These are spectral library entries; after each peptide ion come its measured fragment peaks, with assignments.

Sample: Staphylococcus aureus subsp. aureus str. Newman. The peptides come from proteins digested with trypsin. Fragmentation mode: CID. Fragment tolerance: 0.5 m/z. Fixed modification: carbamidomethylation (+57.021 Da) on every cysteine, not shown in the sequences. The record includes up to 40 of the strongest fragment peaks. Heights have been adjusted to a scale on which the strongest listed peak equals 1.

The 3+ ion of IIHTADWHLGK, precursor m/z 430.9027
(199.2 0.13) (a2), (209.0 0.09), (211.0 0.10),
(312.2 0.10), (317.3 0.07) (y3), (318.9 0.26),
(320.8 1.00) (y5(2+)), (340.9 0.15), (342.0 0.24),
(343.0 0.55), (345.3 0.07), (355.6 0.32) (y9(3+)),
(357.1 0.26), (357.8 0.07), (364.3 0.09) (b3),
(387.3 0.09), (393.3 0.10), (405.6 0.07),
(408.5 0.08), (409.3 0.07), (412.4 0.12),
(413.4 0.18), (415.7 0.16), (416.3 0.12),
(418.8 0.23), (421.5 0.24), (422.3 0.17),
(424.2 0.06), (424.8 0.13), (464.4 0.15) (y8(2+)),
(517.4 0.07), (523.9 0.34) (y9-18(2+)), (531.5 0.20),
(532.9 0.78) (y9(2+)), (540.5 0.23), (589.4 0.10) (y10(2+)),
(597.0 0.10), (616.4 0.11), (651.4 0.23) (b6),
(673.4 0.08)
Certainty: near certain

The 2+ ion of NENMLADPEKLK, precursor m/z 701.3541
(244.0 0.09) (b2), (358.1 0.05) (b3), (426.2 0.04),
(468.3 0.04), (489.2 0.09) (b4), (570.1 0.18),
(578.9 0.04), (580.0 0.17) (y10(2+)), (585.4 0.05) (b5-17),
(602.3 0.08) (b5), (614.4 0.39) (y5), (615.4 0.08) (y5 isotope),
(637.0 0.12), (654.3 0.04), (656.2 0.05) (b6-17),
(666.3 0.06), (669.1 1.00), (669.9 0.17),
(673.3 0.04) (b6), (678.7 0.06), (683.1 0.13),
(684.1 0.16), (692.0 0.45) (precursor-18(2+)), (693.0 0.29),
(718.6 0.06), (729.6 0.11) (y6), (771.3 0.06) (b7-17),
(788.4 0.11) (b7), (800.5 0.21) (y7), (801.5 0.04) (y7 isotope),
(847.5 0.08), (848.6 0.05), (913.5 0.18) (y8),
(914.7 0.07) (y8 isotope), (946.1 0.06), (975.7 0.06),
(1044.7 0.07) (y9), (1157.5 0.06), (1158.6 0.08) (y10),
(1255.7 0.07) (b11)
Certainty: near certain